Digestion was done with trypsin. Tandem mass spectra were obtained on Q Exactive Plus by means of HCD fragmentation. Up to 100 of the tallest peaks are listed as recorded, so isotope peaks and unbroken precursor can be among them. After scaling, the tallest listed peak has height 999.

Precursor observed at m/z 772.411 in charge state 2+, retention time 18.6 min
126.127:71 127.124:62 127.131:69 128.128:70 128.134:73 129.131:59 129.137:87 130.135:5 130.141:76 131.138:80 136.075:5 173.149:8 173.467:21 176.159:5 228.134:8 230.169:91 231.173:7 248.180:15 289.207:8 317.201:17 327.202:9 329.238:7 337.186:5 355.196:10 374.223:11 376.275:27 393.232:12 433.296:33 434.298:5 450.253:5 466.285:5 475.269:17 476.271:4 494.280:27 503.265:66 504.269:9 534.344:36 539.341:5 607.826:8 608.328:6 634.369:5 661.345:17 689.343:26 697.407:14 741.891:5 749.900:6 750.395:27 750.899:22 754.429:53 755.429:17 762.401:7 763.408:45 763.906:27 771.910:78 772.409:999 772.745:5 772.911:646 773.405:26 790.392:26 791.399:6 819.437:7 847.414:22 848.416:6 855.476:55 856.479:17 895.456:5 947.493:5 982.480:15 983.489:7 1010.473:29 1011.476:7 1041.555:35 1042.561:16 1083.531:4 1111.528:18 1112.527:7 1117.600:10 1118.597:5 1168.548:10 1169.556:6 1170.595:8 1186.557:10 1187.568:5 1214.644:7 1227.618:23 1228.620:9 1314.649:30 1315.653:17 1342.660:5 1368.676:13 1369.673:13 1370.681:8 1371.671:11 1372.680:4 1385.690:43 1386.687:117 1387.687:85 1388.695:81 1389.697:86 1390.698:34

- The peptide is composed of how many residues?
  10 residues long.

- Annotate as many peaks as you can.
  reporter ion 126.127 | reporter ion 127.124 | reporter ion 127.131 | reporter ion 128.128 | reporter ion 128.134 | reporter ion 129.131 | reporter ion 129.137 | reporter ion 130.135 | reporter ion 130.141 | reporter ion 131.138 | Imm-Y 136.075 | whole tag 230.169 | whole tag M+1 231.173 | a1 289.207 | b1 317.201 | b2 374.223 | y1 376.275 | y2 433.296 | y2 M+1 434.298 | a3 475.269 | a3 M+1 476.271 | b3 503.265 | b3 M+1 504.269 | y3 534.344 | a4 661.345 | b4 689.343 | y4 697.407 | y5 754.429 | y5 M+1 755.429 | a5 762.401 | prec-H2O 2+ 763.408 | prec-H2O 2+ M+1 763.906 | prec 2+ 772.409 | prec 2+ M+1 772.911 | b5 790.392 | b5 M+1 791.399 | b6 847.414 | b6 M+1 848.416 | y6 855.476 | y6 M+1 856.479 | a7 982.480 | a7 M+1 983.489 | b7 1010.473 | b7 M+1 1011.476 | y7 1041.555 | y7 M+1 1042.561 | a8 1083.531 | b8 1111.528 | b8 M+1 1112.527 | b9 1168.548 | b9 M+1 1169.556 | y8 1170.595 | y9 1227.618 | y9 M+1 1228.620

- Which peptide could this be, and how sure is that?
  {"[TMT6plex]-SGEWTGYTGK[TMT6plex]": "99%"}

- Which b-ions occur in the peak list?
  b1, b2, b3, b4, b5, b6, b7, b8 and b9.